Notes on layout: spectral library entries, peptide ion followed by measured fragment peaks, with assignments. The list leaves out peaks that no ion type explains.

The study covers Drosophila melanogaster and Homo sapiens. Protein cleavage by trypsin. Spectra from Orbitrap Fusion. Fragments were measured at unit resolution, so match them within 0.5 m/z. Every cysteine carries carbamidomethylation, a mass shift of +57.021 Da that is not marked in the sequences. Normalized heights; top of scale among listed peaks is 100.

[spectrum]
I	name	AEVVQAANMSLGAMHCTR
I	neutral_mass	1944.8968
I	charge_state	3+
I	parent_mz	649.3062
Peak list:
173.06; 38% = a2 | 175.13; 23% = y1 | 201.09; 100% = b2 | 258.10; 14% = y2-H2O
300.15; 59% = b3 | 399.17; 12% = b4 | 436.19; 16% = y3 | 573.12; 32% = y4
582.35; 17% = y10(2+) | 639.41; 14% = y11(2+) | 675.20; 18% = y12(2+) | 704.30; 17% = y5
710.45; 46% = y13(2+) | 774.49; 29% = y14(2+) | 832.26; 61% = y7 | 833.25; 27% = y7 13C
945.28; 23% = y8 | 1032.35; 40% = y9 | 1033.35; 27% = y9 13C
Confidence in the match: firm, 99%

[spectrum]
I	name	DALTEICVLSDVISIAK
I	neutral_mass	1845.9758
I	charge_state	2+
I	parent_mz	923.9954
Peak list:
159.05; 15% = a2 | 187.08; 39% = b2 | 200.07; 17% = y2-H2O | 218.20; 35% = y2
272.06; 19% = a3 | 282.05; 17% = b3-H2O | 300.05; 38% = b3 | 383.11; 49% = b4-H2O
401.08; 51% = b4 | 418.15; 54% = y4 | 512.06; 72% = b5-H2O | 513.06; 21% = b5-H2O 13C
530.10; 36% = b5 | 531.14; 46% = y5 | 615.16; 15% = a6 | 625.32; 25% = b6-H2O
630.21; 15% = y6 | 643.16; 33% = b6 | 745.28; 33% = y7 | 803.30; 16% = b7
832.32; 58% = y8 | 833.39; 18% = y8 13C | 902.23; 18% = b8 | 945.35; 87% = y9
946.44; 23% = y9 13C | 997.28; 14% = b9-H2O | 1044.59; 32% = y10 | 1045.41; 23% = y10 13C
1204.50; 100% = y11 | 1205.46; 34% = y11 13C | 1317.56; 25% = y12
Confidence in the match: firm, 99%

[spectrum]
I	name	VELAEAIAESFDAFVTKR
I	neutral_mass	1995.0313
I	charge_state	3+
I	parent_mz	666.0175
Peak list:
175.25; 9% = y1 | 201.24; 89% = a2 | 229.21; 100% = b2 | 303.30; 4% = y2
314.25; 22% = a3 | 404.32; 13% = y3 | 413.28; 6% = b4 | 492.41; 4% = y8(2+)
498.31; 6% = b10-H2O(2+) | 503.35; 9% = y4 | 514.21; 7% = a5 | 535.77; 9% = y9(2+)
585.28; 5% = a6 | 600.44; 12% = y10(2+) | 635.92; 40% = y11(2+) | 650.37; 11% = y5
692.28; 18% = y12(2+) | 721.40; 23% = y6 | 722.39; 6% = y6 13C | 727.95; 33% = y13(2+)
783.46; 9% = y14-H2O(2+) | 792.48; 35% = y14(2+) | 828.07; 47% = y15(2+) | 836.40; 21% = y7
837.37; 6% = y7 13C | 884.53; 54% = y16(2+) | 940.06; 4% = y17-H2O(2+) | 949.10; 13% = y17(2+)
983.46; 18% = y8 | 984.46; 7% = y8 13C | 1070.49; 37% = y9 | 1071.44; 15% = y9 13C
1199.49; 18% = y10 | 1200.45; 9% = y10 13C | 1270.56; 23% = y11 | 1271.50; 12% = y11 13C
Confidence in the match: firm, 99%

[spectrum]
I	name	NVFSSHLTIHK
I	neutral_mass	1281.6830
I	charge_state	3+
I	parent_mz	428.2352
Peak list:
110.23; 39% = H immonium | 120.14; 86% = F immonium | 129.09; 100% = y1-H2O | 147.12; 53% = y1
186.10; 77% = a2 | 197.10; 14% = b2-NH3 | 214.14; 13% = b2 | 266.11; 19% = y2-H2O
284.17; 23% = y2 | 374.79; 23% = y6(2+) | 397.20; 13% = y3 | 418.23; 16% = y7(2+)
461.80; 32% = y8(2+) | 498.19; 17% = y4 | 535.20; 27% = b5 or y9(2+)
Confidence in the match: firm, 99%